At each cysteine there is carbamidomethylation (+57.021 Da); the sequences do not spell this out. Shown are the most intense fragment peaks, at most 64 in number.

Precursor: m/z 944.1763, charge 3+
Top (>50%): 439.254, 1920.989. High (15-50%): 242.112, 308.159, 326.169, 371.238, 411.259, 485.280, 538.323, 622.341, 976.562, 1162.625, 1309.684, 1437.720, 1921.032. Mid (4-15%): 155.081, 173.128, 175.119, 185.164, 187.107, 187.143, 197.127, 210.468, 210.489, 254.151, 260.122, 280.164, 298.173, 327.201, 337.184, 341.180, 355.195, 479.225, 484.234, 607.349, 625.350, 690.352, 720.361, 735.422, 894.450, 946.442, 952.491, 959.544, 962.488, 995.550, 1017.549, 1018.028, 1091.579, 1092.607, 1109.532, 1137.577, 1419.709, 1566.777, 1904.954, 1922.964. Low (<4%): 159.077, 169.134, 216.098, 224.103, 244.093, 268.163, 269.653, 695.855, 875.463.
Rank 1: [Gln->pyro-Glu]-QTILVSATIPGSIEQFADQLLHNPVR
Confidence: confident, 99%
Mods: cyclisation to pyroglutamate on the N-terminus | Calculated monoisotopic mass: 2829.5025 Da | Matched intensity: 75% | Bond coverage: 16 of 25 | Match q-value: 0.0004 | Neutral mass: 2829.507 Da | Residues the ladder does not order: Q1-I3, A7-T8, P10-I13, E14-Q15, Q19-L20, P24-V25
Identified fragments: 175.119: y1; 371.238: y3; 485.280: y4; 622.341: y5; 735.422: y6; 976.562: y8; 1091.579: y9; 1162.625: y10; 1309.684: y11; 1566.777: y13; 1920.989: y17; 1017.549: y18++; 326.169: b3; 439.254: b4; 538.323: b5; 625.350: b6; 959.544: y8-NH3; 952.491: y17-NH3++; 308.159: b3-H2O; 607.349: b6-H2O; 298.173: a3; 411.259: a4; 155.081: int(PG); 159.077: int(SA); 169.134: int(PV-CO); 187.107: int(VS); 197.127: int(PV); 216.098: int(DQ-CO); 224.103: int(PGS-H2O); 242.112: int(PGS); 244.093: int(DQ); 260.122: int(SAT); 268.163: int(IPG); 355.195: int(IPGS); 484.234: int(PGSIE)

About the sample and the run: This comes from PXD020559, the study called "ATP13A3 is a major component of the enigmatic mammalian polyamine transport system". The biological source of the sample is Cricetulus griseus. Sample conditions: strain: CHO cells; material: cells; extract: membrane fraction. Peptides were generated by digestion with trypsin. Instrument: Q Exactive HF. Fragment m/z values are singly charged equivalents where a charge could be assigned, and as recorded otherwise.